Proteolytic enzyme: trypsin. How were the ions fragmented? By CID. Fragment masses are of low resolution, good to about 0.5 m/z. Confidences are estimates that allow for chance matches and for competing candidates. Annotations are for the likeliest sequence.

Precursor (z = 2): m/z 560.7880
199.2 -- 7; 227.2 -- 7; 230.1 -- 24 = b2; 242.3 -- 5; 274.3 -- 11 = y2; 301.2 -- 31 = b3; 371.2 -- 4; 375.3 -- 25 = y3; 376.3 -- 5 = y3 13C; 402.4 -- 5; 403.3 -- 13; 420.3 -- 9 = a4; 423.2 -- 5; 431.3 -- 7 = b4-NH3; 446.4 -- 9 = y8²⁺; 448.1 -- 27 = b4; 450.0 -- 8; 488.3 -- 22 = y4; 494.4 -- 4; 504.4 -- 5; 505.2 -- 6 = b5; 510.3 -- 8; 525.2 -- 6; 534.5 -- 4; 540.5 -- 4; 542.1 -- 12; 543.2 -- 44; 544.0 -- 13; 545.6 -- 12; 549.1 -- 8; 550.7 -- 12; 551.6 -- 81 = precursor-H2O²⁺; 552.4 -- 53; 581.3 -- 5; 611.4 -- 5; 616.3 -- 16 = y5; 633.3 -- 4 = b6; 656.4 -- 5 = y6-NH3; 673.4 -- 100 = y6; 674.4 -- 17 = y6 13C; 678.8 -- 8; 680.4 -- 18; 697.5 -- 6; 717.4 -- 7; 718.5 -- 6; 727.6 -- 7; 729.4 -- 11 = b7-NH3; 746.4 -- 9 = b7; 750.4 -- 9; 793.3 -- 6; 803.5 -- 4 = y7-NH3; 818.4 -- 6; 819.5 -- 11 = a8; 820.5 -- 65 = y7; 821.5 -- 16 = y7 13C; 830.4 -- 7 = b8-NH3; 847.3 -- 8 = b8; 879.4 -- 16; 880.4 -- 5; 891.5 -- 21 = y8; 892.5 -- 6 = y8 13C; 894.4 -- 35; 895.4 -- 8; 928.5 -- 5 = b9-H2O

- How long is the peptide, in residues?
  Residue count: 10.

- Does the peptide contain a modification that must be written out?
  No, none to report.

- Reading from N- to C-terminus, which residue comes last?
  Arginine (R).

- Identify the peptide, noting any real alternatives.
  DNAFGQLTVR (confidence 0.99)

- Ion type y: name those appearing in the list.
  y2, y3, y4, y5, y6, y7 and y8.

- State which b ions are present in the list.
  b2, b3, b4, b5, b6, b7 and b8.

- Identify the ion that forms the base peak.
  Ion: y6. m/z: 673.4. Corresponds to the last 6 residues (GQLTVR), charge 1+.

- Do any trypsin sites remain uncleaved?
  None present.